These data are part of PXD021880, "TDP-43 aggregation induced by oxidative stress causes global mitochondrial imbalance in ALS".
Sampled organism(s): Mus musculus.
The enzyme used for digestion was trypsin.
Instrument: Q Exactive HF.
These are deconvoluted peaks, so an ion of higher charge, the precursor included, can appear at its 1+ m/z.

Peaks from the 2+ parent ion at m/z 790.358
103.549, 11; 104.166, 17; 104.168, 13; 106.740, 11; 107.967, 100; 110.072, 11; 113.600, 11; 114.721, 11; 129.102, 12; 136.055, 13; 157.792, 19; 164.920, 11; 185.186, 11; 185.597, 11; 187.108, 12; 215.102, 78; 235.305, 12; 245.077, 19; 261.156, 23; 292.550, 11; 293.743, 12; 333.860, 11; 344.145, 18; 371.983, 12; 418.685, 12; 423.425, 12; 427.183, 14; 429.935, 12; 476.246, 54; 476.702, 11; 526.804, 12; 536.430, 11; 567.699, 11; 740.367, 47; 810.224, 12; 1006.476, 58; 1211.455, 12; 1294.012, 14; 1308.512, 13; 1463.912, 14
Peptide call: VDEETSQDSLSQNK
How sure: 90%
Other candidates: none found
Monoisotopic mass: 1578.7009 Da; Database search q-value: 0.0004; Organism: Mus musculus
Annotated peaks: 261.156 y2, 476.246 y4, 1006.476 y9, 215.102 b2, 344.145 b3, 129.102 y1-H2O, 187.108 a2